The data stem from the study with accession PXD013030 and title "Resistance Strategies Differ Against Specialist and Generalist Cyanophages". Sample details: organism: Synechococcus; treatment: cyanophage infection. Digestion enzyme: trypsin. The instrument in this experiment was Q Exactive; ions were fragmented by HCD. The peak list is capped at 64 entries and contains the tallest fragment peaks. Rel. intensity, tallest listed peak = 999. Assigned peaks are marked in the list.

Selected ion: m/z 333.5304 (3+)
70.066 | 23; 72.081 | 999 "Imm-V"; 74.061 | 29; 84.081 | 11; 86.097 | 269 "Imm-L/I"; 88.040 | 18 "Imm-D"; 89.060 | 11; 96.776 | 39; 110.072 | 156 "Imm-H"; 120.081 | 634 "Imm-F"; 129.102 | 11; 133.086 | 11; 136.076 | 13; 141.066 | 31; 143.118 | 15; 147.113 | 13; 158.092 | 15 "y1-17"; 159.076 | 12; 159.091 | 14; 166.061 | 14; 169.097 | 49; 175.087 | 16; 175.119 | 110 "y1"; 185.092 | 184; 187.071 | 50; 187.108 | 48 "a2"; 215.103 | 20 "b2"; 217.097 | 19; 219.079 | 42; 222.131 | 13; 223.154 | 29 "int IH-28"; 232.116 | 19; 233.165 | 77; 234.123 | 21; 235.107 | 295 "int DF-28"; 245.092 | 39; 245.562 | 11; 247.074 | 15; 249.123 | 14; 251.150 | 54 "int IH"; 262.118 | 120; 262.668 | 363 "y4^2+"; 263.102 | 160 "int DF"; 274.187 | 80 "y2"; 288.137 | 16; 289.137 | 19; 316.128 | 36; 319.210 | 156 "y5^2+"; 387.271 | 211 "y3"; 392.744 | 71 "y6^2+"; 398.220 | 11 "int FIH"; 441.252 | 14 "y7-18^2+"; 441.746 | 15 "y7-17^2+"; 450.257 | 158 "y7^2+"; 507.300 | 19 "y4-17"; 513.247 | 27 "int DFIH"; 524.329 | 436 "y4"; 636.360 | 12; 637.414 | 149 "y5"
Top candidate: VDFIHLVR
Conf.: 0.99
Other possibilities: none in contention
Molecular formula: C47H75N13O11
Calculated mass: 997.5709 Da
Bonds covered: 7 of 7
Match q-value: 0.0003
Precursor neutral mass: 997.569 Da
Peptide ends: one end was not made by the enzyme